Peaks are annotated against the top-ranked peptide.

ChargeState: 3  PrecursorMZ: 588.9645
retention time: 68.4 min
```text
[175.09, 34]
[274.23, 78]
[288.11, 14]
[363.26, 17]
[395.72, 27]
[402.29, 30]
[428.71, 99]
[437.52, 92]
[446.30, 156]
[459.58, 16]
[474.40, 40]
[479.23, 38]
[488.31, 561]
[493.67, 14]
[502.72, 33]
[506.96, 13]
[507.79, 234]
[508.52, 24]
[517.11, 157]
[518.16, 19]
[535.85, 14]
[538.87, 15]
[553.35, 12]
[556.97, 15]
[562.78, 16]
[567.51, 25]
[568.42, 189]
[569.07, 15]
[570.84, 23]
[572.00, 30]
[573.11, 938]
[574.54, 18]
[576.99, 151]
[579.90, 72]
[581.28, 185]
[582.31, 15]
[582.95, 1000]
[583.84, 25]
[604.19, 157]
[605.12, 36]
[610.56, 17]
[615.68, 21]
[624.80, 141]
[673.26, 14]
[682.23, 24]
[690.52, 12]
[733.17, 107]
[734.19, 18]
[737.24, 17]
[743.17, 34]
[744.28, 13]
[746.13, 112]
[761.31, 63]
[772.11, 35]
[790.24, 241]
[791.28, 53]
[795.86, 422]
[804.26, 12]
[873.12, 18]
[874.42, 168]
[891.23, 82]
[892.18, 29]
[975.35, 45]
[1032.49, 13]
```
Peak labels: 582.95 = parent-18^3; 488.31 = b7^2; 795.86 = b13^2; 790.24 = y7; 507.79 = b8-18^2; 874.42 = b6; 517.11 = y4; 604.19 = y5; 446.30 = y8^2; 624.80 = b10^2; 746.13 = b12^2; 733.17 = y6; 891.23 = y8; 274.23 = y2; 761.31 = b5; 791.28 = y7 13C; 975.35 = b7; 479.23 = b7-18^2; 605.12 = y5 13C; 175.09 = y1; 743.17 = b5-18; 502.72 = y9^2; 402.29 = y3; 892.18 = y8 13C; 395.72 = y7^2; 682.23 = b11^2; 615.68 = b10-18^2; 518.16 = y4 13C; 734.19 = y6 13C; 744.28 = b5-18 13C
Ranked matches:
* [+229.1629]-IDESSLTGESDQVR	99%
Elemental formula: C69[13C]4H122N19[15N]O30
Mass error: -1.3 ppm
Explained intensity: 65%
Bonds covered: 9 of 13
From protein: Plasma membrane calcium-transporting ATPase 2 (Atp2b2, Q9R0K7)
Location: 236-249
Protein's organism: Mus musculus
Order not shown by the fragments: I1-S5

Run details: Biological source: Mus musculus. The proteins had been digested by trypsin. Precursor fragmentation: CID. Fragment tolerance: 0.5 m/z.